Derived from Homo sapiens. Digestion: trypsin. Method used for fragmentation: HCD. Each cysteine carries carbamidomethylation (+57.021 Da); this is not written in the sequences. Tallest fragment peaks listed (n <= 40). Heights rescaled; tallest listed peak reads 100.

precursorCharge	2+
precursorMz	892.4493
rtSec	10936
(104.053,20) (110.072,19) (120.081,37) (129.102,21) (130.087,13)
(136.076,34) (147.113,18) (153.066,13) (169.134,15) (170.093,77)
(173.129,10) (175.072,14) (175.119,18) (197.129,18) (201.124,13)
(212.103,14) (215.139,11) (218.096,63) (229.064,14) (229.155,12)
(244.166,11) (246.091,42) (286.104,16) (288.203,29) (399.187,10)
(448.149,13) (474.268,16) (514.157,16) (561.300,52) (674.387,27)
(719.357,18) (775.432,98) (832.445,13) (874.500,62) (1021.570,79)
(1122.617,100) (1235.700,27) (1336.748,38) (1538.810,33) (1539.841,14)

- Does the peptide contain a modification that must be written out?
  Yes. Modification(s): deamidation on N3.

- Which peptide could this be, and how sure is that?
  NMN(deam)STLTFVTLSGELR 99%

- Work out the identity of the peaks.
  - 175.119: y1
- 288.203: y2
- 474.268: y4
- 561.300: y5
- 674.387: y6
- 775.432: y7
- 874.500: y8
- 1021.570: y9
- 1122.617: y10
- 1235.700: y11
- 1336.748: y12
- 1538.810: y14
- 246.091: b2
- 448.149: b4
- 229.064: b2-17
- 218.096: a2
- 173.129: internal VT-28
- 197.129: internal TL-18
- 201.124: internal VT
- 215.139: internal TL
- 104.053: Imm-M
- 120.081: Imm-F

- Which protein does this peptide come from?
  Phenazine biosynthesis-like domain-containing protein (PBLD, P30039), residues 96 to 111.

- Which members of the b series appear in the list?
  b2 and b4.